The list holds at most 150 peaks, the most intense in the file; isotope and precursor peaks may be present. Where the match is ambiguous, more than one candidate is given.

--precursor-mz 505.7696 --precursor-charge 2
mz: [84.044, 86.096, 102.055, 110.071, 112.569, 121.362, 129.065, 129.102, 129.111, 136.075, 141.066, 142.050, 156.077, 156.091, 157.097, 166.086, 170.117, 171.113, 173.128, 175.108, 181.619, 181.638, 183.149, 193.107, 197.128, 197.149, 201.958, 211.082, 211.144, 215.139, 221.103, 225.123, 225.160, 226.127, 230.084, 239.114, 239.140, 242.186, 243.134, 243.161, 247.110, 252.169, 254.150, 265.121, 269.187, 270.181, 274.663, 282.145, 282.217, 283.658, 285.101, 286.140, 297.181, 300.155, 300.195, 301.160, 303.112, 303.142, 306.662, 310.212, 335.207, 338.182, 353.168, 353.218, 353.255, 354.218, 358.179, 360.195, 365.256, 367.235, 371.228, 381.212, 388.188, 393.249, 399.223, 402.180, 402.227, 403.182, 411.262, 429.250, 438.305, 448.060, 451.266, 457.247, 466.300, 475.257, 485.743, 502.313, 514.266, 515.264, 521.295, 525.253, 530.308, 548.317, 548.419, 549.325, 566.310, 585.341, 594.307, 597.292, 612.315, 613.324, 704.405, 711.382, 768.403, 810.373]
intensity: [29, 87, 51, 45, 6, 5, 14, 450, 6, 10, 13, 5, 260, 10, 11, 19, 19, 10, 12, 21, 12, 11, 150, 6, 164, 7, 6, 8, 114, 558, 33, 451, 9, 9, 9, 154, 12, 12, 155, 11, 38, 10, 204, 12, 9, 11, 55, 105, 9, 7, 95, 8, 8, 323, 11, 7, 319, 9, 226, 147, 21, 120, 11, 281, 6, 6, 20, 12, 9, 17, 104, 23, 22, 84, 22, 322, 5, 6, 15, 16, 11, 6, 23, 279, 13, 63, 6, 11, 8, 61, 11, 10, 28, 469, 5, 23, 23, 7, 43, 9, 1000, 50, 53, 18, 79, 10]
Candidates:
1. ELGVPIVM(ox)H | near certain, 99%
Elemental formula: C45H75N11O13S
Theoretical neutral mass: 1009.5267 Da
Explained intensity: 86%
Annotated peaks: y5 at 612.315, a2 at 215.139, y5-CH4SO at 548.317, b2-H2O at 225.123, int. GV-CO at 129.102, b3 at 300.155, y3 at 402.180, y2 at 303.112, int. PIVM(ox) at 457.247, y1 at 156.077, y5++ at 306.662, int. GVP at 254.150, int. VP at 197.128, b2 at 243.134, y2-CH4SO at 239.114, int. PI-CO at 183.149, int. VPI at 310.212, y3-CH4SO at 338.182, int. PI at 211.144, b3-H2O at 282.145, a4 at 371.228, y2-H2O at 285.101, L/I immonium at 86.096, y7 at 768.403, y4 at 515.264, y5-CH4SO++ at 274.663, y7-CH4SO at 704.405, a1 at 102.055, y5 iso1 at 613.324, H immonium at 110.071, int. VM(ox) at 247.110, E-H2O immonium at 84.044, y4-CH4SO at 451.266, b4-H2O at 381.212, y5-CH4SO iso1 at 549.325, b4 at 399.223, y6 at 711.382, int. LGVP at 367.235, int. IVM(ox) at 360.195, int. GV at 157.097, int. LGV at 270.181, int. LG at 171.113, b2-H2O iso1 at 226.127, b3 iso1 at 301.160, y3 iso1 at 403.182

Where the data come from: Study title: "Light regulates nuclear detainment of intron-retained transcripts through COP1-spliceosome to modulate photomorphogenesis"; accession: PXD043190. The sample material stems from Arabidopsis thaliana. Conditions of this sample: genotype: DCS1 overexpression (YFP tag); treatment: immunoprecipitation bait DCS1 (YFP tag). Digested with trypsin. Which instrument and fragmentation? Orbitrap Fusion and HCD.